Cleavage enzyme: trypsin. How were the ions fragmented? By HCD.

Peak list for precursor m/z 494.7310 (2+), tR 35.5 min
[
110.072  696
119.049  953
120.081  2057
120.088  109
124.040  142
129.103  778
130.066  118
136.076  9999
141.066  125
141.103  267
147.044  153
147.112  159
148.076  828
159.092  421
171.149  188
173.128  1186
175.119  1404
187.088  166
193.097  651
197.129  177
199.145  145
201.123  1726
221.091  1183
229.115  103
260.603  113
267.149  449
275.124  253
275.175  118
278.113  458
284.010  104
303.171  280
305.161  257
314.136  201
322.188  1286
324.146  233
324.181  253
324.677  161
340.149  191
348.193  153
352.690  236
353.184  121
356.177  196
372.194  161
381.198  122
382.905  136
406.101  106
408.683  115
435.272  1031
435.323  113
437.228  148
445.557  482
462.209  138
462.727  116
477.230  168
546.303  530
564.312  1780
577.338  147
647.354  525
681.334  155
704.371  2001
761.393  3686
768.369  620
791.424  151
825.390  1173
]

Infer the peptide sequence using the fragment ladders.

Precursor: m/z 494.7310; charge: 2+; neutral mass: 987.447 Da.

Here is the y series, read from the C-terminus and starting from water plus a proton (19.018):
y1 175.119: +156.101 = R
y2 322.188: +147.069 = F
y3 435.272: +113.084 = L/I
y4 564.312: +129.040 = E
y6 768.369: +204.057 = a gap that may be G + M(+15.99) (this step gives no order)
y7 825.390: +57.021 = G
The gap from the last y ion to the whole peptide (MH+) is 163.06, which corresponds to Y

We read the b series from the N-terminus, starting from a proton (1.007):
b2 221.091: +220.084 = a gap that may be G + Y (this step gives no order)
b3 278.113: +57.022 = G

Across the two ladders, b 278.113 to the complement of y 564.312: 147.04 = M(+15.99)

It matches YGGM(+15.99)ELFR, which is 987.448 Da by calculation. The masses do not tell L from I, so that choice is not read from the ladders.

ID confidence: confident
Fragment matches: 175.119 -> y1, 322.188 -> y2, 435.272 -> y3, 564.312 -> y4, 356.177 -> y5^2, 768.369 -> y6, 825.390 -> y7, 221.091 -> b2, 278.113 -> b3, 305.161 -> y2-NH3, 546.303 -> y4-H2O, 647.354 -> y5-CH4SO, 324.181 -> y5-CH4SO^2, 704.371 -> y6-CH4SO, 761.393 -> y7-CH4SO, 193.097 -> a2, 120.081 -> immonium F, 136.076 -> immonium Y